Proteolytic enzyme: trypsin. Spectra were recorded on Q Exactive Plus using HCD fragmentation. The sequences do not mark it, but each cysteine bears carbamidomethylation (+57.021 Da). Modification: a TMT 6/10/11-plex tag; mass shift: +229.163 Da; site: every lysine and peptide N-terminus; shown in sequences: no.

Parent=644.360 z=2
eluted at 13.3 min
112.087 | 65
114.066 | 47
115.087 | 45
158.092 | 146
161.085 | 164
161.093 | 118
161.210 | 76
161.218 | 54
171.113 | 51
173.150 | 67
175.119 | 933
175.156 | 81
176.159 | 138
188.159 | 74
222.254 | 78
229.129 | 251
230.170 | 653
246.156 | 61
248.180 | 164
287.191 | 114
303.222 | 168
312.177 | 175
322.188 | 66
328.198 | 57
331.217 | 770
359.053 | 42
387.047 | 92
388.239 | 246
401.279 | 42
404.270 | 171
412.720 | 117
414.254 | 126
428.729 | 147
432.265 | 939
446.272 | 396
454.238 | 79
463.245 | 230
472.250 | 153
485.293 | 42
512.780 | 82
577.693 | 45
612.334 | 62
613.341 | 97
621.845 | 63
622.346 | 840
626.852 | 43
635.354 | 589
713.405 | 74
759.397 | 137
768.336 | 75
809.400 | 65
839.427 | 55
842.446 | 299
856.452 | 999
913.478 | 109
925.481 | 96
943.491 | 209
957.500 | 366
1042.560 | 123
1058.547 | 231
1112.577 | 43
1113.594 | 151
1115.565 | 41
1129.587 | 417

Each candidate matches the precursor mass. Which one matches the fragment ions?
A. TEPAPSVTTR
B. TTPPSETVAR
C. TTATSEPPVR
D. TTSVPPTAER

B - TTPPSETVAR. Series b and y, matched ions: 4 for A, 14 for B, 7 for C and 7 for D.

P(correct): 0.99
Matched peaks: [(112.087, "immonium R-NH3"), (158.092, "y1-NH3"), (171.113, "internal-VA"), (175.119, "y1"), (229.129, "y2-NH3"), (230.170, "tag ion"), (246.156, "y2"), (303.222, "a1"), (328.198, "y3-NH3"), (331.217, "b1"), (404.270, "a2"), (414.254, "b2-H2O"), (428.729, "y8++"), (432.265, "b2"), (446.272, "y4"), (635.354, "parent-H2O++"), (713.405, "b5"), (759.397, "y7"), (839.427, "y8-NH3"), (842.446, "b6"), (856.452, "y8"), (925.481, "b7-H2O"), (943.491, "b7"), (957.500, "y9"), (1042.560, "b8"), (1113.594, "b9")]